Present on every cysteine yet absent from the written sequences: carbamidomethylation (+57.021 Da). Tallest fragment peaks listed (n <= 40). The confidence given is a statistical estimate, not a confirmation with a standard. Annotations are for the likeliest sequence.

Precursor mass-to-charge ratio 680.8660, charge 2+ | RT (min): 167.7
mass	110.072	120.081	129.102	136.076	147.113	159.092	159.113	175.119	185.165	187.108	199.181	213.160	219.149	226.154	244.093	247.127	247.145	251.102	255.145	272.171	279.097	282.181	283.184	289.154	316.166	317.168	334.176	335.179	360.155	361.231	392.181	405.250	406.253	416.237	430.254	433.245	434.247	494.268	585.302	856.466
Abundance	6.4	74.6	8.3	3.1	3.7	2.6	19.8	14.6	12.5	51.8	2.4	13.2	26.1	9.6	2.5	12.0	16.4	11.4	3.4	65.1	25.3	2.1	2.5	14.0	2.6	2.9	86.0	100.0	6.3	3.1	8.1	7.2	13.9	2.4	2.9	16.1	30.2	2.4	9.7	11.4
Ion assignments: 120.08 F immonium, 136.08 Y immonium, 175.12 y1+, 251.10 a2+, 255.15 y2-NH3+, 272.17 y2+, 279.10 b2+, 316.17 y5++, 360.16 int(PFD), 392.18 b3+, 585.30 b10-NH3++, 856.47 y7+
Candidate: DYLIPKPFDPR
Conf.: 0.50
Alternatives: DYIIPKPFDPR, probability 0.50
The sequence fits with Ile and with Leu.

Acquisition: The sample is from Bordetella bronchiseptica. The sample: material: cells; medium: Stainer-Scholte medium. Protein cleavage by trypsin. MS instrument: Q Exactive.